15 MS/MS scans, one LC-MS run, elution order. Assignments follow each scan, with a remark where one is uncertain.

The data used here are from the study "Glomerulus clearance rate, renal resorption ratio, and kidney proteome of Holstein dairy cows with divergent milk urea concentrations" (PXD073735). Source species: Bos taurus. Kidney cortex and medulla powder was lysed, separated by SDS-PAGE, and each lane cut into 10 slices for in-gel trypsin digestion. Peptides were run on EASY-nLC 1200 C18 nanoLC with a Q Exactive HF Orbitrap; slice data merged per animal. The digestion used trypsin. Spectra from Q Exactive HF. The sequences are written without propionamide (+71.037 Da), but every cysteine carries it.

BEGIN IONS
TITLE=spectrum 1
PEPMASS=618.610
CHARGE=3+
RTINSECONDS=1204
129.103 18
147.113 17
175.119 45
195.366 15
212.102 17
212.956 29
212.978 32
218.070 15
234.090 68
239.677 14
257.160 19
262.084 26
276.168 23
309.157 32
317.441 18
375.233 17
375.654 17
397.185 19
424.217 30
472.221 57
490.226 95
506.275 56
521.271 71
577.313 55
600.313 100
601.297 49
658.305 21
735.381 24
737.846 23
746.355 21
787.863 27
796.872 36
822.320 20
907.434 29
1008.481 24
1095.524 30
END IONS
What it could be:
1) SCTSAHTSTGDGTAMVTR: 0.99
Fragment annotation:
175.12,y(1)
234.09,a(2)
262.08,b(2)
276.17,y(2)
375.23,y(3)
397.19,TSAH internal
506.28,y(4)
577.31,y(5)
658.31,y(13)-H2O++
735.38,y(7)
737.85,y(15)-NH3++
746.36,y(15)++
787.86,y(16)-H2O++
796.87,y(16)++
907.43,y(9)
1008.48,y(10)
1095.52,y(11)

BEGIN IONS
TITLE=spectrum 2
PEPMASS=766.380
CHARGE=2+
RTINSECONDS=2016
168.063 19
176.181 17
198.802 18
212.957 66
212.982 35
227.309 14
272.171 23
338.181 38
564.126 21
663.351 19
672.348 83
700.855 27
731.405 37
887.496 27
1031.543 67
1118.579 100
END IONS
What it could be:
1) MGPGASGSGVSTATVPR: 0.90
Fragment annotation:
272.17,y(2)
663.35,y(15)-H2O++
672.35,y(15)++
700.86,y(16)++
731.41,y(7)
887.50,y(9)
1031.54,y(11)
1118.58,y(12)

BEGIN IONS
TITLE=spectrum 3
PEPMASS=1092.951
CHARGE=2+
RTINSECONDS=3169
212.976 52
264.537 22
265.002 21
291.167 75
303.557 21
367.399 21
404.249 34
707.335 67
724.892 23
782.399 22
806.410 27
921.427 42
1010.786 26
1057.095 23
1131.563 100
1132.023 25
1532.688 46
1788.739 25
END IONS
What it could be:
1) STDCCGDNDPIDVCEIGSK selected as M+1: 0.90
Fragment annotation:
291.17,y(3)
404.25,y(4)
707.34,y(6)
806.41,y(7)
921.43,y(8)
1131.56,y(10)
1532.69,y(14)

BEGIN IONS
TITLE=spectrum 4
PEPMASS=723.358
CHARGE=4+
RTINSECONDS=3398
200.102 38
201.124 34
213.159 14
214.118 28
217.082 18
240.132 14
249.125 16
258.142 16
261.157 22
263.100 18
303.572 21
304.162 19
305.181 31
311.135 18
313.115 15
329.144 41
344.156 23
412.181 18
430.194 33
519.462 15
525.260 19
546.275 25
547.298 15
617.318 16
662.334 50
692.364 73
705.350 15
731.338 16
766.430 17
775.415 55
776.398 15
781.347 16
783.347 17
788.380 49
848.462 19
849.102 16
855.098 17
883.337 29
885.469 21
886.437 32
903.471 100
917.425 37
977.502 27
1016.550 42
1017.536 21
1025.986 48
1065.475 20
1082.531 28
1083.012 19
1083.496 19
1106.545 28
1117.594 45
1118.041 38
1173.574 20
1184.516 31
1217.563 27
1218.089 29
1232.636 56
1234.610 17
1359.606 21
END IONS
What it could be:
1) LSGAQAQALGLVN[Deamidated]HAVAQNEEGNAAYHR: 0.75
Fragment annotation:
201.12,b(2)
240.13,b(3)-H2O
258.14,b(3)
344.16,SGAQ internal
430.19,y(11)+++
546.28,y(4)
617.32,y(5)
788.38,y(7)
917.43,y(8)
1025.99,y(19)++
1082.53,y(20)++
1118.04,y(21)++
1173.57,y(22)-NH3++
1359.61,y(12)

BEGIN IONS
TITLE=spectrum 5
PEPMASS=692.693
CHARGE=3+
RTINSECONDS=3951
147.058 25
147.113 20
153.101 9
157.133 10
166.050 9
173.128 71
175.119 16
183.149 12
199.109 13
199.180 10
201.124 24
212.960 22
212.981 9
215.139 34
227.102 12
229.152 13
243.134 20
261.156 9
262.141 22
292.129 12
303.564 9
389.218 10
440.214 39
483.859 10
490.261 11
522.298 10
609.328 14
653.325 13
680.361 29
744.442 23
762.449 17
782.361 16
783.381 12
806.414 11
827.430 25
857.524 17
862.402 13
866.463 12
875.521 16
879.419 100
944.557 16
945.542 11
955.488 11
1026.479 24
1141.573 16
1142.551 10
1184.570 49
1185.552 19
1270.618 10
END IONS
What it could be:
1) IIHSPLTICFPEYTGANK selected as M+1: 0.99
Fragment annotation:
147.11,y(1)
199.18,a(2)
261.16,y(2)
389.22,y(4)
440.21,y(8)++
490.26,y(5)
653.33,y(6)
744.44,b(7)-H2O
762.45,b(7)
782.36,y(7)
857.52,b(8)-H2O
862.40,y(8)-NH3
875.52,b(8)
879.42,y(8)
1026.48,y(9)

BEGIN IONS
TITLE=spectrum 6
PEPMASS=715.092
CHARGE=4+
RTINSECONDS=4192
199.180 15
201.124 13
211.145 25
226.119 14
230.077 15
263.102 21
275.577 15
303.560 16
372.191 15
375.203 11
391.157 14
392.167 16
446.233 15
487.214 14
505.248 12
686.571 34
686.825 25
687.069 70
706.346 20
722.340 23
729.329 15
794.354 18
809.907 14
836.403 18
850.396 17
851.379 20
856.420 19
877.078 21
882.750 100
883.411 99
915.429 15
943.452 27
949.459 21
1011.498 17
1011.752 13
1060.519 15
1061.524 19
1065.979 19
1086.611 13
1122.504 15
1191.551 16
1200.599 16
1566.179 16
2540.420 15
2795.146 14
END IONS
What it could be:
1) LPPSFAGNKDELMQHMDEVNDELVK selected as M+1: 0.75
2) LPPSFAGN[Deamidated]KDELMQHMDEVNDELVK: 0.15
A deamidated peptide is hard to tell from a heavier isotope of the unmodified one.
Fragment annotation (top candidate):
211.15,b(2)
487.21,NKDE internal
686.57,y(24)++++
686.83,y(24)++++ isotope
687.07,y(24)++++ 2nd isotope
794.35,y(13)++
850.40,y(22)+++
882.75,y(23)+++
915.43,y(15)++
1060.52,y(9)
1061.52,y(9) isotope
1122.50,y(19)++
1191.55,y(10)

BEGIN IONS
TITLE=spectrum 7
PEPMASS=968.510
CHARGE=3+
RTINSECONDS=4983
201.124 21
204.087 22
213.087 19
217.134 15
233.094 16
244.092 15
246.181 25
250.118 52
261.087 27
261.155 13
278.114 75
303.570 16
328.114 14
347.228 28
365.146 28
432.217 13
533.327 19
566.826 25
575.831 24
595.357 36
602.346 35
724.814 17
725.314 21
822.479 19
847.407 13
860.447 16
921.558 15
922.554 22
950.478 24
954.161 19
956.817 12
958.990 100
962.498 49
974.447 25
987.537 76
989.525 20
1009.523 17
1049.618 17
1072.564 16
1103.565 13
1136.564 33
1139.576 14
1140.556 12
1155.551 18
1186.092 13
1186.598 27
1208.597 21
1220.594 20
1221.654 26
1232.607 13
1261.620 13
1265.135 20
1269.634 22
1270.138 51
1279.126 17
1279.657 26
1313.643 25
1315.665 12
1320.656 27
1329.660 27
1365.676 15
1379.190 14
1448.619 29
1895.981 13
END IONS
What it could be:
1) RPLIDQVVQTALSETQDPEEVSVTVK plus a sodium ion in place of a proton (+21.982 Da), site not determined: 0.40
Fragment annotation:
201.12,LS internal
213.09,DP internal
244.09,DQ internal
246.18,y(2)
347.23,y(3)
533.33,y(5)
566.83,b(10)-H2O++
575.83,b(10)++
595.36,b(5)
602.35,b(11)-H2O++
822.48,b(7)
921.56,b(8)
950.48,b(17)-NH3++
958.99,b(17)++
962.50,parent-H2O+++
987.54,y(9)
1049.62,b(9)
1136.56,b(20)++
1186.09,b(21)++
1186.60,b(21)++ isotope
1220.59,b(22)-H2O++
1270.14,b(23)-H2O++
1279.13,b(23)++
1313.64,y(12)-H2O
1320.66,b(24)-H2O++
1329.66,b(24)++
1365.68,y(25)-NH3++
1379.19,b(25)++

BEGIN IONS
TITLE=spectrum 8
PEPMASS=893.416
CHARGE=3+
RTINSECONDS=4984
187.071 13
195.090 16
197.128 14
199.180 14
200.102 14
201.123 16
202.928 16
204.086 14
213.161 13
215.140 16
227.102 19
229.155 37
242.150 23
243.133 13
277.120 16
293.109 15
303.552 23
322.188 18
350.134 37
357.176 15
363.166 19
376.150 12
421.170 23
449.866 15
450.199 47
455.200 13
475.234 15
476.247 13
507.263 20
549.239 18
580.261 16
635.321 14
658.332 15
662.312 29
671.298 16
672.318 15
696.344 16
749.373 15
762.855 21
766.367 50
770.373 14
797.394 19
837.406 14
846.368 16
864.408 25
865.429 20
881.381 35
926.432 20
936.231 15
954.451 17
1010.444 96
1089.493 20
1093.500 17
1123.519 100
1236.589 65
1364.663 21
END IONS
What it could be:
1) VLDVNDNPPEFAEFYETFVCEK selected as M+2: 0.90
Fragment annotation:
213.16,b(2)
450.20,y(3)
455.20,y(7)-NH3++
696.34,y(5)
770.37,b(7)
797.39,y(6)
926.43,y(7)
1089.49,y(8)
1093.50,b(10)

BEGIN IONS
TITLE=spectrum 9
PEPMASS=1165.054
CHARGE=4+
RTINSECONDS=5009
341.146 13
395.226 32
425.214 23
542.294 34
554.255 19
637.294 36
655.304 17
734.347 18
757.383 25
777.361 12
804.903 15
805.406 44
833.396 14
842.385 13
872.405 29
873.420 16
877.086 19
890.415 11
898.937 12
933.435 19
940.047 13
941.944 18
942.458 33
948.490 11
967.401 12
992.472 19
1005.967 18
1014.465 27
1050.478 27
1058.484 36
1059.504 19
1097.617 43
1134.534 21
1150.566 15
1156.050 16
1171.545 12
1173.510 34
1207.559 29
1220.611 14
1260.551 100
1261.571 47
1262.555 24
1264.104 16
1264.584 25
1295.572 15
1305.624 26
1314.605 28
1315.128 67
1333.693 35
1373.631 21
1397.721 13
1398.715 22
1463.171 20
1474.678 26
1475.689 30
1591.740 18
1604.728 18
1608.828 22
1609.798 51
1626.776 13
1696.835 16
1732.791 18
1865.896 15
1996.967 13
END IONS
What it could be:
1) GLATFCLDKEALKDEYDDLSDLTPAQQETLSDWDSQFTFK selected as M+2: 0.90
Fragment annotation:
395.23,y(3)
425.21,PAQQ internal
542.29,y(4)
554.26,PAQQE internal
655.30,PAQQET internal
757.38,y(6)
872.41,y(7)
992.47,b(17)++
1005.97,y(17)-NH3++
1014.47,y(17)++
1058.48,y(8)
1173.51,y(9)
1207.56,b(21)++
1220.61,b(11)
1260.55,y(10)
1264.10,b(22)++
1305.62,b(23)-H2O++
1314.61,b(23)++
1333.69,b(12)
1373.63,y(11)
1474.68,y(12)
1475.69,y(25)++
1732.79,b(31)-H2O++

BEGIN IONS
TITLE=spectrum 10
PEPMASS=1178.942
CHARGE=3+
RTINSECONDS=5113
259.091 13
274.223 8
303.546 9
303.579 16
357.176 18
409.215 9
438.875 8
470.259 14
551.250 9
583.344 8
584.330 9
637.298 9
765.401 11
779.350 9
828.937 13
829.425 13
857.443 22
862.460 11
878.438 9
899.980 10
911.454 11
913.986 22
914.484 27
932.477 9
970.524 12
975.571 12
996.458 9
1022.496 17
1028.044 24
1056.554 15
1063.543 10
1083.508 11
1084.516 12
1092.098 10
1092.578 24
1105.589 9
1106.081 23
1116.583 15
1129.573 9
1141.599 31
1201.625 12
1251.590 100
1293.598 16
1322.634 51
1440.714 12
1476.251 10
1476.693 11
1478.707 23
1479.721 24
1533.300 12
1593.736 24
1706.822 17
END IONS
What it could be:
1) DLAGILAHALETSHVQGILN[Deamidated]GVAPASSTTNAEFAR selected as M+2: 0.90
Fragment annotation:
357.18,b(4)
470.26,b(5)
583.34,b(6)
828.94,b(16)++
857.44,b(17)++
862.46,b(9)
913.99,b(18)++
914.48,b(18)++ isotope
970.52,b(19)++
975.57,b(10)
996.46,y(9)
1028.04,b(20)++
1056.55,b(21)++
1083.51,y(10)
1084.52,y(10) isotope
1106.08,b(22)++
1141.60,b(23)++
1251.59,y(12)
1322.63,y(13)
1478.71,y(15)
1479.72,y(15) isotope
1593.74,y(16)
1706.82,y(17)

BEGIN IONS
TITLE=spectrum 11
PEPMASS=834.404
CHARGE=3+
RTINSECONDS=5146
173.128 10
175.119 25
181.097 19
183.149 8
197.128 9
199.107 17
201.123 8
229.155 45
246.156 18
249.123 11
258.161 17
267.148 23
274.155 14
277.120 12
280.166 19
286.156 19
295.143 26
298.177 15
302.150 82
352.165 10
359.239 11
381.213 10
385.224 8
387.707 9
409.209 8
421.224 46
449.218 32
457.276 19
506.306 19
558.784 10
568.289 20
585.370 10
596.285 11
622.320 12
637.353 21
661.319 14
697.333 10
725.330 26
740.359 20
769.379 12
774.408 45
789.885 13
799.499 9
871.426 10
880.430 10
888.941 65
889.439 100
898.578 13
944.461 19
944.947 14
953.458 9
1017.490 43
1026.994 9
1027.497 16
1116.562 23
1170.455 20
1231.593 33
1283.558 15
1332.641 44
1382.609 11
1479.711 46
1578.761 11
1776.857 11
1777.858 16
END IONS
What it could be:
1) PGFFFEPTVFTDVQDHMFIAR: 0.99
Fragment annotation:
173.13,TV-CO internal
175.12,y(1)
181.10,PT-H2O internal
199.11,PT internal
201.12,TV internal
246.16,y(2)
249.12,FT internal
267.15,FF-CO internal
274.16,a(3)
277.12,FE internal
280.17,PTV-H2O internal
295.14,FF internal
298.18,PTV internal
302.15,b(3)
352.17,GFF internal
359.24,y(3)
387.71,y(6)++
421.22,a(4)
449.22,b(4)
506.31,y(4)
558.78,y(9)++
568.29,a(5)
596.29,b(5)
637.35,y(5)
661.32,PTVFTD internal
697.33,a(6)
725.33,b(6)
740.36,y(12)++
774.41,y(6)
789.89,y(13)++
871.43,y(7)-H2O
880.43,y(15)-NH3++
888.94,y(15)++
889.44,y(7)
944.46,y(16)-H2O++
944.95,y(16)-NH3++
953.46,y(16)++
1017.49,y(8)
1026.99,y(17)++
1027.50,y(17)++ isotope
1116.56,y(9)
1231.59,y(10)
1332.64,y(11)
1479.71,y(12)
1578.76,y(13)
1776.86,y(15)
1777.86,y(15) isotope

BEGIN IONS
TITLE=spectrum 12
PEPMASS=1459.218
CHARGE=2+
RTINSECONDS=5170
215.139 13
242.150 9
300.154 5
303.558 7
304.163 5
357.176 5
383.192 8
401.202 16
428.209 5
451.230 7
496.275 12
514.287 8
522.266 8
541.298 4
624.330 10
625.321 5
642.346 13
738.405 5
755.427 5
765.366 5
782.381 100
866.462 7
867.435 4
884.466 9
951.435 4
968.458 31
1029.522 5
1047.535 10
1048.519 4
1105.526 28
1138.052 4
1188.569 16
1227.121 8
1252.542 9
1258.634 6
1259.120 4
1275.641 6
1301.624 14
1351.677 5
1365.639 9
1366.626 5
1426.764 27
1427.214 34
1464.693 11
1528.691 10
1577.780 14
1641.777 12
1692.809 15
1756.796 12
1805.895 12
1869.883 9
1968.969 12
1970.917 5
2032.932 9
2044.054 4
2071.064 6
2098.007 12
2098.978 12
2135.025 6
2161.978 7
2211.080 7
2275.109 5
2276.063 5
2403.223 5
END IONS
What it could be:
1) TLADLQLEYLDLYLM[Oxidation]HWPYAFER selected as M+1: 0.99
Fragment annotation:
215.14,b(2)
242.15,LQ internal
300.15,LAD internal
304.16,y(2)
357.18,DLQ internal
383.19,b(4)-H2O
401.20,b(4)
428.21,ADLQ internal
451.23,y(3)
496.28,b(5)-H2O
514.29,b(5)
522.27,y(4)
624.33,b(6)-H2O
625.32,b(6)-NH3
642.35,b(6)
738.41,b(7)-NH3
755.43,b(7)
765.37,y(6)-NH3
782.38,y(6)
866.46,b(8)-H2O
867.44,b(8)-NH3
884.47,b(8)
951.44,y(7)-NH3
968.46,y(7)
1029.52,b(9)-H2O
1047.54,b(9)
1105.53,y(8)
1138.05,y(17)++
1252.54,y(9)
1258.63,y(19)++
1275.64,b(11)
1351.68,y(21)++
1365.64,y(10)
1464.69,y(11)-CH4SO
1528.69,y(11)
1577.78,y(12)-CH4SO
1641.78,y(12)
1692.81,y(13)-CH4SO
1756.80,y(13)
1805.90,y(14)-CH4SO
1869.88,y(14)
1968.97,y(15)-CH4SO
2032.93,y(15)
2098.01,y(16)-CH4SO
2135.03,b(17)
2161.98,y(16)
2211.08,y(17)-CH4SO
2275.11,y(17)

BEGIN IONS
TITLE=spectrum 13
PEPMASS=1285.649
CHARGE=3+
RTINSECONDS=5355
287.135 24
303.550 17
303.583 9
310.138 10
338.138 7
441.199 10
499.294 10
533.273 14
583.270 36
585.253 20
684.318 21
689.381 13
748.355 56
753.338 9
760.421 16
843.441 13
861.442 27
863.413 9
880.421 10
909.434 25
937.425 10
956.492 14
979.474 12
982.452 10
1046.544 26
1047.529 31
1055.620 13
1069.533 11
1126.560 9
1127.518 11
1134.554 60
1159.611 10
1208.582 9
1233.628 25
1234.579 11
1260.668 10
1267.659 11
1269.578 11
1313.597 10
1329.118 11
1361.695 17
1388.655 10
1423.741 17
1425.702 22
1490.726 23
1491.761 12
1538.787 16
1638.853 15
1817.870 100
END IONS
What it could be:
1) GGEEPLPEGLFWLLVTGQIPTEEQVSWLSQEWAK selected as M+1: 0.90
Fragment annotation:
287.14,TGQ internal
533.27,y(4)
583.27,b(6)
585.25,PTEEQ internal
684.32,PTEEQV internal
748.36,y(6)
843.44,y(7)-H2O
861.44,y(7)
909.43,y(15)++
979.47,b(10)
1047.53,y(8)
1126.56,b(11)
1134.55,y(9)
1233.63,y(10)
1361.70,y(11)
1425.70,b(13)
1490.73,y(12)
1538.79,b(14)
1817.87,y(15)

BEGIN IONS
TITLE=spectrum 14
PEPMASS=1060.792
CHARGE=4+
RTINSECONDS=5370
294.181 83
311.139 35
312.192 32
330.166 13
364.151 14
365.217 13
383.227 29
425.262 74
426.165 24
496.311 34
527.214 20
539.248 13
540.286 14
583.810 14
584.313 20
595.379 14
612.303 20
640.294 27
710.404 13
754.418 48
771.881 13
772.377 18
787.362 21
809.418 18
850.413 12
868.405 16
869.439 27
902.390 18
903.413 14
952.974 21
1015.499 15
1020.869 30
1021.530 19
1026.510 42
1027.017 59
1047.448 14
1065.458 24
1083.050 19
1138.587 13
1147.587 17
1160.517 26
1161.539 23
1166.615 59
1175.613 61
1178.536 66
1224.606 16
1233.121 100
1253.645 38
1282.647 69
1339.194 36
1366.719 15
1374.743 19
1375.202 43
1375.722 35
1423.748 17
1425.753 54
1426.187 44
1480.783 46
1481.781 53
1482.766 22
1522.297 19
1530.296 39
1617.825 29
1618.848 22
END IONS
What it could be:
1) YFTDLFDYLPLTALVDGQIFCLHGGLSPSIDTLDHIR selected as M+3: 0.99
Fragment annotation:
294.18,PLT-H2O internal
311.14,b(2)
312.19,PLT internal
330.17,TDL internal
364.15,FTD internal
383.23,PLTA internal
425.26,y(3)
426.17,FDY internal
496.31,PLTAL internal
527.21,b(4)
539.25,LFDY internal
540.29,y(4)
583.81,y(10)++
584.31,y(10)++ isotope
595.38,PLTALV internal
612.30,a(5)
640.29,b(5)
754.42,y(6)
787.36,b(6)
809.42,y(15)++
869.44,y(7)
902.39,b(7)
952.97,y(17)++
1026.51,y(18)++
1027.02,y(18)++ isotope
1047.45,b(8)-H2O
1065.46,b(8)
1083.05,y(19)++
1138.59,y(20)-NH3++
1160.52,b(9)-H2O
1166.62,y(10)
1175.61,y(21)++
1178.54,b(9)
1224.61,y(22)-NH3++
1233.12,y(22)++
1253.65,y(11)
1282.65,y(23)++
1339.19,y(24)++
1366.72,y(12)
1423.75,y(13)
1480.78,y(14)
1481.78,y(27)++
1530.30,y(28)++
1617.83,y(15)

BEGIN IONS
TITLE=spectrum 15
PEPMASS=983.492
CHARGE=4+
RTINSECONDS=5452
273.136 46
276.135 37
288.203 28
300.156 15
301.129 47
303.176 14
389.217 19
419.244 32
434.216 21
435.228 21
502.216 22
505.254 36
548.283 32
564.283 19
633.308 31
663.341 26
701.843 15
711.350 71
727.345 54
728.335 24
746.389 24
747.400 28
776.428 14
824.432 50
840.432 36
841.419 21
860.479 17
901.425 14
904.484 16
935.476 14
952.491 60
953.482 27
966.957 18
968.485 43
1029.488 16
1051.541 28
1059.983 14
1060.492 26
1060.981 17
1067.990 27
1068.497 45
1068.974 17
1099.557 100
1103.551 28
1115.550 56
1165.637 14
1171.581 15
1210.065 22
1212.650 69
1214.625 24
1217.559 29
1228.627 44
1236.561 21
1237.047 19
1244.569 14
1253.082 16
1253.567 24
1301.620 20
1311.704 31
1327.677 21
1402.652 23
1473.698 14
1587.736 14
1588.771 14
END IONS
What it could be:
1) NWM[Oxidation]NSLGVNPYINHLYSDLADALVIFQLYEMIR selected as M+2: 0.75
2) NWMNSLGVNPYINH[Oxidation]LYSDLADALVIFQLYEMIR selected as M+2: 0.05
The site of the modification is ambiguous.
Fragment annotation (top candidate):
273.14,a(2)
288.20,y(2)
300.16,DLA internal
301.13,b(2)
389.22,IFQ internal
419.24,y(3)
548.28,y(4)
711.35,y(5)
824.43,y(6)
952.49,y(7)
966.96,b(16)++
1067.99,b(18)++
1068.50,b(18)++ isotope
1099.56,y(8)
1212.65,y(9)
1217.56,b(21)++
1244.57,b(22)-NH3++
1253.08,b(22)++
1311.70,y(10)